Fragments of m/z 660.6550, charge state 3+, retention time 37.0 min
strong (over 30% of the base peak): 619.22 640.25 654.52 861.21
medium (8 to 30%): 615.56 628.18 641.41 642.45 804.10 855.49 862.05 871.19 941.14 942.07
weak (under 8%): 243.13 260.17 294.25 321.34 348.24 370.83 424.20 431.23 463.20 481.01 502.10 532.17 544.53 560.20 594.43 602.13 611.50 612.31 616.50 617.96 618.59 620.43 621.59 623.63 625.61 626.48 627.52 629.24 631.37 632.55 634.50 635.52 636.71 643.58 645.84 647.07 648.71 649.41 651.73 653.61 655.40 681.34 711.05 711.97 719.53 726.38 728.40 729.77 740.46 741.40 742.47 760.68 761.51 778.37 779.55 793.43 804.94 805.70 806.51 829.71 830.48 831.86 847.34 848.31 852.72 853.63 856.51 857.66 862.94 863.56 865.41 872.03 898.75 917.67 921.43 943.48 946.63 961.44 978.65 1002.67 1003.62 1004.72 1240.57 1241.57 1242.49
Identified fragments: [(641.41, "y5"), (740.46, "y6"), (855.49, "y7"), (1002.67, "y8"), (502.10, "y8++"), (602.13, "y10++"), (711.05, "y12++"), (804.10, "y13++"), (861.21, "y14++"), (941.14, "y15++"), (260.17, "b2"), (560.20, "b4"), (1240.57, "b10"), (847.34, "b7-H2O"), (619.22, "a5"), (654.52, "precursor-H2O+++"), (642.45, "y5 M+1"), (741.40, "y6 M+1"), (848.31, "b7-H2O M+1"), (856.51, "y7 M+1"), (1003.62, "y8 M+1"), (1241.57, "b10 M+1")]
Leading candidate: VC[Carbamidomethyl]NWSMSLFDVPLHFK (secure)
PTMs: carbamidomethylation on C2
Chemical formula: C92H134N22O23S2
Theoretical neutral mass: 1978.9434 Da
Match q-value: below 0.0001
Residues the ladder does not order: S5-M6, S7-L8, P12-K16

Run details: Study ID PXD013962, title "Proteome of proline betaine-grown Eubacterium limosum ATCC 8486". The biological source of the sample is Eubacterium limosum. Anaerobic cultures harvested at OD600 0.45; cryogrinding, RIPA and urea/thiourea lysis, TCA precipitation, trypsin digestion; 2D LC (high-pH C18, 8 fractions, then low-pH C18) on Orbitrap Fusion with CID/ETD ion-trap MS2. The sample: strain: ATCC 8486; material: cells; medium: defined medium with 50 mM proline betaine; treatment: growth substrate proline betaine. Proteins were subjected to digestion with trypsin. Instrument | Orbitrap Fusion. Fragment masses are of low resolution, good to about 0.5 m/z.